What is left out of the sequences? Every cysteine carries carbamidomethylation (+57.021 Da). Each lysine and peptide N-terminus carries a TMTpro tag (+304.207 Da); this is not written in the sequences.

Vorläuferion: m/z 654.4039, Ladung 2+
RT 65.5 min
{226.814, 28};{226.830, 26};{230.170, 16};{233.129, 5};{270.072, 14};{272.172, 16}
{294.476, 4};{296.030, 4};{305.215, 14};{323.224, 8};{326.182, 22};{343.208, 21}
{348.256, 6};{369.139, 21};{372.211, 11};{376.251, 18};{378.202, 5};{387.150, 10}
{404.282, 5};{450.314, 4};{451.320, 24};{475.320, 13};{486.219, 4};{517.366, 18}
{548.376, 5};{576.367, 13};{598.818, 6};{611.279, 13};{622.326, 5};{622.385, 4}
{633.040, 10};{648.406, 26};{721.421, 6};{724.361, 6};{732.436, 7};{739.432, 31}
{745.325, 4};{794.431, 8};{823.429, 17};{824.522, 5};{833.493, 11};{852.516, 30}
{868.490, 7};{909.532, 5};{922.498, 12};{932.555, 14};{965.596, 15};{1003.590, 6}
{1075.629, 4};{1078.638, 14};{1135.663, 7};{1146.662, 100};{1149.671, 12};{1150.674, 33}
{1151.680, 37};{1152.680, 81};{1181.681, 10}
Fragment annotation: {"y3 +PAR": 343.208, "y6 +YII": 732.436, "y7 +T": 833.493, "y8 +V": 932.555, "b1 +A": 376.251, "b2 +V": 475.320, "b3 +T": 576.367, "b4 +Y": 739.432, "b5 +I": 852.516, "b6 +I": 965.596, "y3-17": 326.182, "b4-18": 721.421, "a1": 348.256, "a3": 548.376, "a5": 824.522, "TYI internal": 378.202, "tag ion": 305.215}
Interpretation: AVTYIIPAR
Assignment confidence: near certain, 99%
Formula: C55[13C]7H103N13[15N]2O15
Precursor error: -0.1 ppm
Intensity explained: 27%
Bonds covered: 6 of 8
Neutral mass: 1306.793 Da
Residues the ladder does not order: P7-R9

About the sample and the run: The protein sample was treated with trypsin for digestion. Instrument | Orbitrap Fusion Lumos.